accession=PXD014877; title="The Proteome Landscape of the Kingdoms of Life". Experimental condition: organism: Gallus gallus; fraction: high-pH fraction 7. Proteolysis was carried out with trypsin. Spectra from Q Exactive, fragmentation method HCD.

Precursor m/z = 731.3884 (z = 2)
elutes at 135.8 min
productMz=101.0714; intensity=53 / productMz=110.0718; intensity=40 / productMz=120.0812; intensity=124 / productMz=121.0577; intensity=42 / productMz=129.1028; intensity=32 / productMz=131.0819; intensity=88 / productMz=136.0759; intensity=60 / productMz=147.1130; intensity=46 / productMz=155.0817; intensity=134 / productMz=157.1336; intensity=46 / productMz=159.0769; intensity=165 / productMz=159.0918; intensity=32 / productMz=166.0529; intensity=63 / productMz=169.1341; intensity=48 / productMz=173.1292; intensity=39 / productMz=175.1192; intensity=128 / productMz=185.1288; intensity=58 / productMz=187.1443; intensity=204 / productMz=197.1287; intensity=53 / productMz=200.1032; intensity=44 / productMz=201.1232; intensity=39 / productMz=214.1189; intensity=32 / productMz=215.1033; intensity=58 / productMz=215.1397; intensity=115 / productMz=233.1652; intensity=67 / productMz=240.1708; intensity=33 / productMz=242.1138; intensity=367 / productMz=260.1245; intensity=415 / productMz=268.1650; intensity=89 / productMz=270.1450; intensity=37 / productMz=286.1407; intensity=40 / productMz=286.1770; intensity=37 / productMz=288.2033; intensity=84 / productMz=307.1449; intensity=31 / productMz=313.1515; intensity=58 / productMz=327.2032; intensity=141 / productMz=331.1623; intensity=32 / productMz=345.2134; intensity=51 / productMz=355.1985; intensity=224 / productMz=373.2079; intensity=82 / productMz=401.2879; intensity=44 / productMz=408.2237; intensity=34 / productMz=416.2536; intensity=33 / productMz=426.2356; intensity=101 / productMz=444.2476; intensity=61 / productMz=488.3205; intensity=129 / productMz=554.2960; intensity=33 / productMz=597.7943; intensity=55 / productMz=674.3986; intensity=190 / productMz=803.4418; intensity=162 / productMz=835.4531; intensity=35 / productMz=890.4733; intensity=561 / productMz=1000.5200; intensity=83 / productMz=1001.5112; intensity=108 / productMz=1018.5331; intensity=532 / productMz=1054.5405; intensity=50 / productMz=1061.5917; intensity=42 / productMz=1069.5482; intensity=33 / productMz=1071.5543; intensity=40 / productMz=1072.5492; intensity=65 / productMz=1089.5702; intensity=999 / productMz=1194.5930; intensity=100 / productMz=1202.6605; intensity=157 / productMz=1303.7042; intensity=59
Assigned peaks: y(1) +R (175.1192), y(2) +L (288.2033), y(3) +I (401.2879), y(4) +S (488.3205), y(5) +W (674.3986), y(6) +E (803.4418), y(7) +S (890.4733), y(8) +Q (1018.5331), y(9) +A (1089.5702), y(10) +I (1202.6605), y(11) +T (1303.7042), b(2) +SA (159.0769), b(3) +T (260.1245), b(4) +I (373.2079), b(5) +A (444.2476), y(8)-H2O (1000.5200), y(8)-NH3 (1001.5112), y(9)-H2O (1071.5543), y(9)-NH3 (1072.5492), b(3)-H2O (242.1138), b(4)-H2O (355.1985), b(5)-H2O (426.2356), b(6)-H2O (554.2960), a(2) (131.0819), a(4) (345.2134), a(5) (416.2536), internal IA-CO (157.1336), internal SI-CO (173.1292), internal IA (185.1288), internal TI-CO (187.1443), internal TI-H2O (197.1287), internal AQ (200.1032), internal SI (201.1232), internal TI (215.1397), internal ATI-H2O (268.1650), internal ATI (286.1770), imm Q (101.0714), imm W (159.0918)
Rank 1: SATIAQSEWSILR
Match probability: 0.99
Elemental formula: C64H104N18O21
Error: -0.1 ppm
Bond coverage: 11 of 12
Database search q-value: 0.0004